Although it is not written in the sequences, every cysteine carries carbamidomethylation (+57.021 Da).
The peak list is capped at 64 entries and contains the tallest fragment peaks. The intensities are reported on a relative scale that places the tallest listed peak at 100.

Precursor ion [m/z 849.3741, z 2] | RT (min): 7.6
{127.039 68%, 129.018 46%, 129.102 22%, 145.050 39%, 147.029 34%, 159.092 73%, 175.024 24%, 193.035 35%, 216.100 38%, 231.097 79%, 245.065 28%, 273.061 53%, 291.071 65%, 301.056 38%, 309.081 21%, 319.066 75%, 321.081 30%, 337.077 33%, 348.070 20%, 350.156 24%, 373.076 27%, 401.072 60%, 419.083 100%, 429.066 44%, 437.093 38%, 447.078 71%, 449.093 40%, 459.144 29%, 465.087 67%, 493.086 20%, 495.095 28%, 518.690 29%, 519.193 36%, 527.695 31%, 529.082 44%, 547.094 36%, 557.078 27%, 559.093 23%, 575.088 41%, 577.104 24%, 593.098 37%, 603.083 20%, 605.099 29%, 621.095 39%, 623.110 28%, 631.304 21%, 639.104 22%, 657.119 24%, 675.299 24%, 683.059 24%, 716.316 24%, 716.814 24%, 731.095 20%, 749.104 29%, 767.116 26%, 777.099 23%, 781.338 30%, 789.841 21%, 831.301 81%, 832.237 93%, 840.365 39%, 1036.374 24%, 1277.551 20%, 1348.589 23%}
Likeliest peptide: SQKTDAEATDTEATET
Match confidence: probable
Formula: C66H108N18O34
Calculated monoisotopic mass: 1696.7275 Da
Explained intensity: 13%
Bond coverage: 5 of 15
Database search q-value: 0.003
Source protein: Small ribosomal subunit protein bS16m (MRPS16, Q9Y3D3)
Organism: Homo sapiens
Observed mass: 1696.734 Da
Order not fixed by the main ion series: S1-Q2, K3-A6, E7-E12, T14-E15
Peaks accounted for: 216.100 (b2), 231.097 (y2-18), 350.156 (y3), 631.304 (b6), 716.316 (b14-18^2), 716.814 (b14-17^2), 789.841 (b15^2), 840.365 (precursor-18^2), 1277.551 (b12), 1348.589 (b13)

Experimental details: Origin (species): Homo sapiens. The sample: strain: A375; material: melanoma cells; genotype: wild type; extract: MHC class I immunopeptides (mild acid elution); method: Orbitrap Astral, data dependent acquisition. The analysis was done without digesting the sample with a protease. Fragmentation: HCD.